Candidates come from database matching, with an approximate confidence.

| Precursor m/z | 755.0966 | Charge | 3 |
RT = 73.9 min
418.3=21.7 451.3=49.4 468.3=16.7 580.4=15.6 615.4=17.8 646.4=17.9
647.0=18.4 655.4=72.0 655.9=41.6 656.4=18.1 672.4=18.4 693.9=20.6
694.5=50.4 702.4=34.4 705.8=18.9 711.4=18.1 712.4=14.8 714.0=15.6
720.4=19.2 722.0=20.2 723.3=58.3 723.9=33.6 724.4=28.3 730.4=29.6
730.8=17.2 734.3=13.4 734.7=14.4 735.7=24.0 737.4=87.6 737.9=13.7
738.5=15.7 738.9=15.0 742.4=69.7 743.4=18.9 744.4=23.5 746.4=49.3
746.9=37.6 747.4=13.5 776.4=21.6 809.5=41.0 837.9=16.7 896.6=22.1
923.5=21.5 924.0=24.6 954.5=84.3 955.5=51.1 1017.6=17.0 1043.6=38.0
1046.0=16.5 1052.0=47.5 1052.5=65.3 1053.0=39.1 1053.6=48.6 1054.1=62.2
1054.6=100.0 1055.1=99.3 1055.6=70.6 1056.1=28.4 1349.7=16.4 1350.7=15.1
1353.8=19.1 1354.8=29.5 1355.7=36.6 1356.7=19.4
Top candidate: [TMTpro]-LTAWTK[TMTpro]PDC[Carbamidomethyl]MK[TMTpro]
Conf.: confident, 99%
PTMs: a TMTpro tag on the N-terminus, a TMTpro tag on K6, carbamidomethylation on C9 and a TMTpro tag on K11; Elemental formula: C83[13C]21H170N18[15N]6O26S2; Mass error: -0.3 ppm; Bond coverage: 7 of 10; From protein: Serpin B9 (SERPINB9, P50453); Protein positions: 251-261; Species: Homo sapiens; Neutral mass: 2262.268 Da
Fragment assignments: 418.3 -> b1+, 451.3 -> y1+, 646.4 -> b6-H2O++, 655.4 -> b6++, 693.9 -> y6++, 742.4 -> y3+, 743.4 -> y3+ 13C, 744.4 -> y7++, 776.4 -> b4+, 837.9 -> y8++, 924.0 -> y10++, 954.5 -> y5+, 955.5 -> y5+ 13C

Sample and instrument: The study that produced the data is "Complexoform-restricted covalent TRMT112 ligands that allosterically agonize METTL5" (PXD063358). Derived from Homo sapiens. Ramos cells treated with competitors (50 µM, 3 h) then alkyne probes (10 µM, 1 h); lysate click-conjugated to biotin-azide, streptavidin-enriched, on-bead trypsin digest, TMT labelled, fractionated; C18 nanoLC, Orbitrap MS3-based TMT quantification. Experimental condition: strain: Ramos; material: cells; extract: streptavidin enrichment of probe-labelled proteins (protein-directed ABPP); method: TMT multiplex, MS3, Orbitrap; multiplexed conditions: DMSO or competitors FWG-1A, FWG-1B, FWG-2A, FWG-2B (50 µM, 3 h) followed by alkyne probes FWG-3A, FWG-3B, FWG-4A, FWG-4B (10 µM, 1 h); fraction: 01. The proteins were cleaved with trypsin. MS/MS fragmentation: CID. The fragment scans are low resolution (about ±0.5 m/z).